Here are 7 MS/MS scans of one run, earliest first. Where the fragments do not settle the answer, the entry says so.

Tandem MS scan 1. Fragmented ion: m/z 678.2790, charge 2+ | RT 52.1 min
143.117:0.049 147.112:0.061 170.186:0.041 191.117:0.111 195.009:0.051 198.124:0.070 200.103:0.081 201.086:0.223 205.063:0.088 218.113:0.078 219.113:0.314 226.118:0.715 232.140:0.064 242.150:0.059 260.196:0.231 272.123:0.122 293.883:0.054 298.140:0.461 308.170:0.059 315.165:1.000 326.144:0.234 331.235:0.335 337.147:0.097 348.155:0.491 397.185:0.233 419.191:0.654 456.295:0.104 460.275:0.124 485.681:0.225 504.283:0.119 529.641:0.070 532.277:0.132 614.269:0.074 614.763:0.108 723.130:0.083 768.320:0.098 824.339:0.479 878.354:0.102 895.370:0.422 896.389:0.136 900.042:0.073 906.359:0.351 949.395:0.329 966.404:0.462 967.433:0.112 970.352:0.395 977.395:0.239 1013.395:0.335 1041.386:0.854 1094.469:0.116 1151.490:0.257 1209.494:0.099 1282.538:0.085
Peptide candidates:
1) M[Oxidation]GGGAAAGTEEAPQA + a sodium ion in place of a proton (+21.982 Da) (site open): 90%
Source protein: Large ribosomal subunit protein uL10 (rplJ, Q6MJ05)
Taxon: Bdellovibrio bacteriovorus
Peak annotations: internal-PQ-CO at 198.124, y(2)-H2O at 200.103, y(2)-NH3 at 201.086, b(2) at 205.063, y(2) at 218.113, internal-PQ at 226.118, y(3)-NH3 at 298.140, y(3) at 315.165, b(5)-CH4SO at 326.144, b(6)-CH4SO at 397.185, y(8) at 824.339, y(9)-NH3 at 878.354, y(9) at 895.370, b(11)-CH4SO at 906.359, y(10) at 966.404, b(11) at 970.352, b(12)-CH4SO at 977.395, a(12) at 1013.395, b(12) at 1041.386, y(12) at 1094.469, y(13) at 1151.490

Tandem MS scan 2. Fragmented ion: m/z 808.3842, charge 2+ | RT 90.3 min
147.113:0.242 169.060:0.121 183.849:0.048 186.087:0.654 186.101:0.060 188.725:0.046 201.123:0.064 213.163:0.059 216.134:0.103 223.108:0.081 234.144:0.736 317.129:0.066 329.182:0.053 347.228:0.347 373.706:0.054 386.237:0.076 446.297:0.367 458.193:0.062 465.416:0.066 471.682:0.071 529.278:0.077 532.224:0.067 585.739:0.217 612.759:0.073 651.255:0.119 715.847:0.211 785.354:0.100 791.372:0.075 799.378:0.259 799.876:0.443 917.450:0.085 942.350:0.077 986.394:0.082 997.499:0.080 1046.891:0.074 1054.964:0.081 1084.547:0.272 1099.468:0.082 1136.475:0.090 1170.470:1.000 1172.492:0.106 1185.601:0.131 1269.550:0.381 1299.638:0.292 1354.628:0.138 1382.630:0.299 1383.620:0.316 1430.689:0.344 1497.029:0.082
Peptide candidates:
1) GQMNTSAETIDVLSK, carrying a sodium ion in place of a proton (+21.982 Da) at an undetermined site: 90%
Peak annotations: y(1) at 147.113, b(2)-NH3 at 169.060, b(2) at 186.087, internal-LS at 201.123, y(2)-H2O at 216.134, y(2) at 234.144, b(3) at 317.129, y(3) at 347.228, y(4) at 446.297, b(5) at 532.224, y(13)++ at 715.847, p-H2O++ at 799.378, p-NH3++ at 799.876, b(9) at 942.350, y(9) at 997.499, y(10) at 1084.547, b(11) at 1170.470, y(11) at 1185.601, b(12) at 1269.550, y(12) at 1299.638, a(13) at 1354.628, b(13) at 1382.630, y(13) at 1430.689

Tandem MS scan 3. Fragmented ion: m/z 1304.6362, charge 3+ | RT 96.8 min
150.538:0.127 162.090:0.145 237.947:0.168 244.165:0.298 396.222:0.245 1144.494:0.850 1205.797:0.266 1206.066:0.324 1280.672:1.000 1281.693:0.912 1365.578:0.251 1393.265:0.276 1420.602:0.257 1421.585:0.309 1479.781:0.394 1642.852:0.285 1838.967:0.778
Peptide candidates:
1) FNQM[Oxidation]NEQQQQQPQAVQQPVYAQPVQVQQVEEPK selected as M+2: 55%
Peak annotations: y(2) at 244.165, internal-PQAV at 396.222, y(11) at 1280.672, b(11) at 1420.602, y(13) at 1479.781, y(14) at 1642.852, y(16) at 1838.967

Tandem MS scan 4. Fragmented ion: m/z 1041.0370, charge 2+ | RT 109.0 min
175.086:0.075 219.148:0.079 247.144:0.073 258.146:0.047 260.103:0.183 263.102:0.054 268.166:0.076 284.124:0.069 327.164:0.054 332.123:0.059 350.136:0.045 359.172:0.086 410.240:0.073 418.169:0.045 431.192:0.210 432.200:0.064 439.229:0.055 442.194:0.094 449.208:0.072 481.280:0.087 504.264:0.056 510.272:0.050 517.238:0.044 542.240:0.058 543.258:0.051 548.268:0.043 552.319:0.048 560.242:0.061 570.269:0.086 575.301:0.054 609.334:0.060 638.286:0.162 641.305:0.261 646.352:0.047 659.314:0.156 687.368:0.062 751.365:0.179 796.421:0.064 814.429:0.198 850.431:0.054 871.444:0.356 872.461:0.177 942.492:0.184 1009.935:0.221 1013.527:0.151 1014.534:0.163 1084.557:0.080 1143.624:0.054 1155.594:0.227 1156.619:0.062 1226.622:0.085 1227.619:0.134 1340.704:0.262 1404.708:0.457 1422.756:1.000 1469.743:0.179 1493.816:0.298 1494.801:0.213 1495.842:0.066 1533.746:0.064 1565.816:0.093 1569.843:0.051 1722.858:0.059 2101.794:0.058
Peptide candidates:
1) W[Oxidation]GVSAAAPVAAAAAGPAAAVEEK: 75%
Peak annotations: a(1) at 175.086, y(2)-H2O at 258.146, b(2) at 260.103, internal-APV at 268.166, b(3) at 359.172, internal-PVAAA at 410.240, y(4) at 504.264, b(5) at 517.238, b(6)-H2O at 570.269, y(5) at 575.301, b(7)-H2O at 641.305, y(6) at 646.352, b(7) at 659.314, y(8)-H2O at 796.421, y(8) at 814.429, y(9) at 871.444, y(10) at 942.492, y(11) at 1013.527, y(11) M+1 at 1014.534, y(12) at 1084.557, y(13) at 1155.594, y(14) at 1226.622, y(16) at 1422.756, y(17) at 1493.816

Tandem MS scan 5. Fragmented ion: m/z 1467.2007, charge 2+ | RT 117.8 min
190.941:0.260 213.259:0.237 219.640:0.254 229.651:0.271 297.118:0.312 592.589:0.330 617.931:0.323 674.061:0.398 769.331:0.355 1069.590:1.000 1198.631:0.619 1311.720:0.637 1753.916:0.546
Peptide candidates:
1) KLVAAGTAEEVEIQAELEQGQSTDESAE selected as M+1: 60%
Peak annotations: b(11) at 1069.590, b(12) at 1198.631, b(13) at 1311.720

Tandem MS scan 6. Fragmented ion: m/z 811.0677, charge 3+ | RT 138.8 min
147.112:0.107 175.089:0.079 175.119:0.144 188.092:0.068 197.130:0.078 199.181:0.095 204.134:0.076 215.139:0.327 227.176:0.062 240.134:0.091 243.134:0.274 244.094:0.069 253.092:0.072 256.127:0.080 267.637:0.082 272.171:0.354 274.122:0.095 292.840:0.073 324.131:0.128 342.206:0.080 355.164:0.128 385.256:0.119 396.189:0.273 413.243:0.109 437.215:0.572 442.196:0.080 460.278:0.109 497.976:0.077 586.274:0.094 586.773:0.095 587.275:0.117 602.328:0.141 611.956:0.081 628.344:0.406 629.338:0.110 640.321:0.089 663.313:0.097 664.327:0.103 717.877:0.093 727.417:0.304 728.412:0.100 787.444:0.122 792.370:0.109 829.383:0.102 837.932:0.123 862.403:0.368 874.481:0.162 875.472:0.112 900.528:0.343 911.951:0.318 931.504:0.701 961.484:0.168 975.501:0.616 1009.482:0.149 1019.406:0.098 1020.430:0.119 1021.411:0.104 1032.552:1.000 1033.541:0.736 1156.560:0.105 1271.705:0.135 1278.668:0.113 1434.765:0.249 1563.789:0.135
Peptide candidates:
1) AMAVDM[Oxidation]ETATIFVTGFVNEIPR selected as M+3: 85%
Chemical formula: C107H170N26O34S2
Peak annotations: a(2) at 175.089, y(1) at 175.119, y(2) at 272.171, b(3) at 274.122, y(3) at 385.256, y(5) at 628.344, y(6) at 727.417, y(7) at 874.481, y(8) at 931.504, b(10)-H2O at 1019.406, y(9) at 1032.552, y(11) at 1278.668

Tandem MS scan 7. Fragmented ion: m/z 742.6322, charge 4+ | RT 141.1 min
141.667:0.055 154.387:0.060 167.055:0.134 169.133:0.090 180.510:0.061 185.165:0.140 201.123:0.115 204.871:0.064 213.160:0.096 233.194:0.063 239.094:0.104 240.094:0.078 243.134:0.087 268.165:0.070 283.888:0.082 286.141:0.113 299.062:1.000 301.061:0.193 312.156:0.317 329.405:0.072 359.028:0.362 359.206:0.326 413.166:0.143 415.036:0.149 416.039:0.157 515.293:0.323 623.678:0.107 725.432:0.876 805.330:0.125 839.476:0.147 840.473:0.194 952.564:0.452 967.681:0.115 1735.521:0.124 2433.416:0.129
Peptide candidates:
1) VLPAEDMPYLADGTPVDMVLNPLGVPSR selected as M+1: 60%
Peak annotations: a(2) at 185.165, b(2) at 213.160, internal-PLG at 268.165, internal-PVD at 312.156, y(3) at 359.206, internal-PAED at 413.166, y(5) at 515.293, y(7) at 725.432, y(8) at 839.476, y(8) M+1 at 840.473, y(9) at 952.564

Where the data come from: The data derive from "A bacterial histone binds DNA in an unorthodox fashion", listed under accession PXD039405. The enzyme used for digestion was trypsin. Fragmentation used: HCD.